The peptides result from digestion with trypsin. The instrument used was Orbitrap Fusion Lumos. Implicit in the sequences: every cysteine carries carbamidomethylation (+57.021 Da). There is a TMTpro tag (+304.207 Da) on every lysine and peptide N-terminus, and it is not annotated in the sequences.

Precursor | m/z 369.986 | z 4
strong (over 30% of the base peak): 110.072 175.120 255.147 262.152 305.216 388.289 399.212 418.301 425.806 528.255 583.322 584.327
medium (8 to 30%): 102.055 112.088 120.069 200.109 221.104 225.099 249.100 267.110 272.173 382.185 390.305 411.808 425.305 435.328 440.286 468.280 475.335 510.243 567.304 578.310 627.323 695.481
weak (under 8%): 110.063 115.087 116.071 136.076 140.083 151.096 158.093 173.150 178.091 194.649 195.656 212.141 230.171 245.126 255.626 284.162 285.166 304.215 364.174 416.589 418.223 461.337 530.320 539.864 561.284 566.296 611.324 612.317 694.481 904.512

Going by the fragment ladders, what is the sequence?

The precursor at m/z 369.986, charge 4+, has a neutral mass of 1475.915 Da.

y series, read from the C-terminus, starting from water plus a proton (19.018):
y1 175.120: +156.102 = R
y2 262.152: +87.032 = S
y3 399.212: +137.060 = H
y4 528.255: +129.043 = E
y5 627.323: +99.068 = V
Beyond the last y ion, up to the whole peptide (MH+): 849.60 = a gap that fits K(+304.21) + L/I, after taking off the terminal +304.21 (order open)

From these steps alone: <gap 849.60>VEHSR.

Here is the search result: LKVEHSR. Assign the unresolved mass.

(tmtpro)-LK(tmtpro) weighs 849.593, for the gap of 849.60.
The peptide's calculated mass is 1475.907 Da.

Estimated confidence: near certain
Peaks accounted for: 102.055 is immonium E, 110.072 is immonium H, 112.088 is immonium R-NH3, 158.093 is y1-NH3+, 175.120 is y1+, 200.109 is y3++, 225.099 is int(HS), 245.126 is y2-NH3+, 249.100 is int(EH-H2O), 255.626 is y4-H2O++, 262.152 is y2+, 267.110 is int(EH), 305.216 is intact tag, 382.185 is y3-NH3+, 390.305 is a1+, 399.212 is y3+, 418.301 is b1+, 425.806 is b2++, 510.243 is y4-H2O+, 528.255 is y4+, 530.320 is y6++, 539.864 is b4++, 627.323 is y5+